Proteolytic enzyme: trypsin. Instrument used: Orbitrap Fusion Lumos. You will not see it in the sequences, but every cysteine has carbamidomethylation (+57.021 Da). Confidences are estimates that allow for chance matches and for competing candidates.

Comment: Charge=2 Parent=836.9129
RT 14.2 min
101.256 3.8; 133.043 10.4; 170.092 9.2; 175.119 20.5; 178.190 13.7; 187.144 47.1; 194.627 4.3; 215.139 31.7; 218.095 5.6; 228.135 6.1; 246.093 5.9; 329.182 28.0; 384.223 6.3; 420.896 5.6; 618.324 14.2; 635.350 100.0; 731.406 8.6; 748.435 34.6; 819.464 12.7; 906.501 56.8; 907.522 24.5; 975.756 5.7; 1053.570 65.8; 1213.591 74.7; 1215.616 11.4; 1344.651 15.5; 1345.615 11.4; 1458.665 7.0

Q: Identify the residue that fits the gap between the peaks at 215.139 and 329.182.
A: Delta = 114.043; match: asparagine (N) (residue mass 114.043).

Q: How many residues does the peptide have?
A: 14 residues.

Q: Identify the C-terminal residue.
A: R = arginine.

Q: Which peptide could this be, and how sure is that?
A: TLNMCFSALPSYIR
Conf.: 99%
Also possible: none close

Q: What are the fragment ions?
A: C(cam) immonium = 133.043 | y1+ = 175.119 | a2+ = 187.144 | b2+ = 215.139 | int(LN) = 228.135 | b3+ = 329.182 | y5-NH3+ = 618.324 | y5+ = 635.350 | y6-NH3+ = 731.406 | y6+ = 748.435 | y7+ = 819.464 | y8+ = 906.501 | y9+ = 1053.570 | y10+ = 1213.591 | y11+ = 1344.651

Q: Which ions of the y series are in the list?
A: y1, y5, y6, y7, y8, y9, y10 and y11.

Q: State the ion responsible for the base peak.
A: The peak at m/z 635.350 belongs to y5+, i.e. the last 5 residues (PSYIR), charge 1+.

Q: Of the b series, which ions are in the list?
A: b2 and b3.